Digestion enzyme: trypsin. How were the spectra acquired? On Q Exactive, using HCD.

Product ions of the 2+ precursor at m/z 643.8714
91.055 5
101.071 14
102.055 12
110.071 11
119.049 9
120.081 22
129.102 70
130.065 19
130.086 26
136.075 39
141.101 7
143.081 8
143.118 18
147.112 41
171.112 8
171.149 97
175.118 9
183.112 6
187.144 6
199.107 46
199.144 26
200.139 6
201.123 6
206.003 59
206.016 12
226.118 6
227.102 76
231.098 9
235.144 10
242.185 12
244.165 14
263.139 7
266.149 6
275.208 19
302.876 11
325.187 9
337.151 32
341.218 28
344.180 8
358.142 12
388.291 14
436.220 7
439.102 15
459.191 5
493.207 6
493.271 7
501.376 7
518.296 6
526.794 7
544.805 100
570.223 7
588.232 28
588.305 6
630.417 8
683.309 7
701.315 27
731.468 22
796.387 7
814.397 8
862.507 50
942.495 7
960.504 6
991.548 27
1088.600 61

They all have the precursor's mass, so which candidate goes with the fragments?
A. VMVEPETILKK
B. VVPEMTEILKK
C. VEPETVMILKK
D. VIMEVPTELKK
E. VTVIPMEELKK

B - VVPEMTEILKK. Matched b and y fragment ions: 5 for A, 11 for B, 4 for C, 3 for D and 4 for E.

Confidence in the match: 0.99
Assignments: 102.055 -> immonium E, 129.102 -> y1-H2O, 130.086 -> y1-NH3, 147.112 -> y1, 171.149 -> a2, 199.144 -> b2, 275.208 -> y2, 344.180 -> internal TEI, 358.142 -> internal PEM, 388.291 -> y3, 459.191 -> internal PEMT, 501.376 -> y4, 544.805 -> y9^2, 588.232 -> internal PEMTE, 630.417 -> y5, 701.315 -> internal PEMTEI, 731.468 -> y6, 862.507 -> y7, 991.548 -> y8, 1088.600 -> y9